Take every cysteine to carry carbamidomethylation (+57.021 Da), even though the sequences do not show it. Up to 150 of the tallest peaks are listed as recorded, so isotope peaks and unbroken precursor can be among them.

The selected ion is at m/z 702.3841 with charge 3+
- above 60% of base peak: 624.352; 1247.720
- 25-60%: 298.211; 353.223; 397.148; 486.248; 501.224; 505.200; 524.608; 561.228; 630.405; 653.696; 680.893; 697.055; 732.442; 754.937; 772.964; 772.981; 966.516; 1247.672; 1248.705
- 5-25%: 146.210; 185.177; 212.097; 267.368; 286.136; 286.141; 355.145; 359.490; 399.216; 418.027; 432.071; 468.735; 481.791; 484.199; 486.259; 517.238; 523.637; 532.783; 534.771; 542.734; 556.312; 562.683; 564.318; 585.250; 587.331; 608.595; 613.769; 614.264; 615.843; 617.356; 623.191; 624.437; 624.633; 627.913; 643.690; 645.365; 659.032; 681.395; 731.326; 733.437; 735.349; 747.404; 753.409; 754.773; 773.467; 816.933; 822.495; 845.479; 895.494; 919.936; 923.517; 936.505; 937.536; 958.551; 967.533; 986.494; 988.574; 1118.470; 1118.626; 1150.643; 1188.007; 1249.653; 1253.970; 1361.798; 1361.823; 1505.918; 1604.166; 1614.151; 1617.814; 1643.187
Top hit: MQSDVAIIPALAEHLIAAGGK
Probability: 0.90
Mods: none
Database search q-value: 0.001
Order taken from the database: M1-Q2, S3-D4, A6-I7, A10-L11, E13-K21
Fragment annotation: y13^2+ 624.35, y13 1247.72, y14^2+ 680.89, y10 966.52, y16^2+ 772.96, AII internal 298.21, b5 561.23, b6-H2O 614.26, y17^2+ 822.50, y19^2+ 923.52, y14^2+ isotope 681.40, DVA internal 286.14, y9 895.49, y13-NH3^2+ 615.84, y12 1150.64, y16^2+ isotope 773.47

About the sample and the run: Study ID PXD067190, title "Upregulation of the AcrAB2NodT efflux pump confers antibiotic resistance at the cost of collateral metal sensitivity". Sample origin: Caulobacter vibrioides. Protease: trypsin. Spectrometer: timsTOF Pro.